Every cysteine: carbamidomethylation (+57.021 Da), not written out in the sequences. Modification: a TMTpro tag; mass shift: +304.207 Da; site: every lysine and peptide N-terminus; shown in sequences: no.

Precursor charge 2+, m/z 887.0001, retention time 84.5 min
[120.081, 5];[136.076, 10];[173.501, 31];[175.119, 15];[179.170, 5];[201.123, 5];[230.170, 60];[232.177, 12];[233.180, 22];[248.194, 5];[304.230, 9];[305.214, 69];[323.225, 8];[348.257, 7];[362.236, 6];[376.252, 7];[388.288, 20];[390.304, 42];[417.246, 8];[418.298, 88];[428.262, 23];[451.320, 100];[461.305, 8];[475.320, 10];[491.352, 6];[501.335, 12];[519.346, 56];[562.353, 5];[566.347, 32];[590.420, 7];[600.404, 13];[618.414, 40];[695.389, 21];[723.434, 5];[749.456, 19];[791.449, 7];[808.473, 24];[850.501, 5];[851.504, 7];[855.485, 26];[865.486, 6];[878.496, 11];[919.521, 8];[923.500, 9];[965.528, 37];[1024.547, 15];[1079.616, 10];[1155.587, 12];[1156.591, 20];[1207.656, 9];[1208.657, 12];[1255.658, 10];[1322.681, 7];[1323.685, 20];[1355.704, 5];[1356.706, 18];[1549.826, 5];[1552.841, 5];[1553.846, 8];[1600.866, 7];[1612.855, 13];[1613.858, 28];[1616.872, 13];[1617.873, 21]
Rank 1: LTVMTDLEDK (confidence 0.99)
Molecular formula: C65[13C]14H135N13[15N]4O25S
Calculated monoisotopic mass: 1771.9887 Da
Error: -1.7 ppm
Explained intensity: 57%
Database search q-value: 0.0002
Source protein: Lman2 protein (Lman2, B0BNG3)
Location: 226-235
Organism: Rattus norvegicus
Observed mass: 1771.986 Da
Residues whose order the peaks leave open: none
Fragment ions: 451.320 -> y1, 566.347 -> y2, 695.389 -> y3, 808.473 -> y4, 923.500 -> y5, 1024.547 -> y6, 1155.587 -> y7, 1355.704 -> y9, 418.298 -> b1, 519.346 -> b2, 618.414 -> b3, 749.456 -> b4, 850.501 -> b5, 965.528 -> b6, 1207.656 -> b8, 1322.681 -> b9, 791.449 -> y4-NH3, 501.335 -> b2-H2O, 600.404 -> b3-H2O, 390.304 -> a1, 491.352 -> a2, 590.420 -> a3, 878.496 -> precursor-NH3++, 201.123 -> internal-TV, 305.214 -> cleaved tag, 1208.657 -> b8 M+1

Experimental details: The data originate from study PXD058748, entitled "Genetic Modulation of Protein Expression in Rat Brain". The specimen is from Rattus norvegicus. Sample conditions: material: whole brain. The sample was digested using trypsin. Acquisition details: instrument Orbitrap Fusion, fragmentation HCD.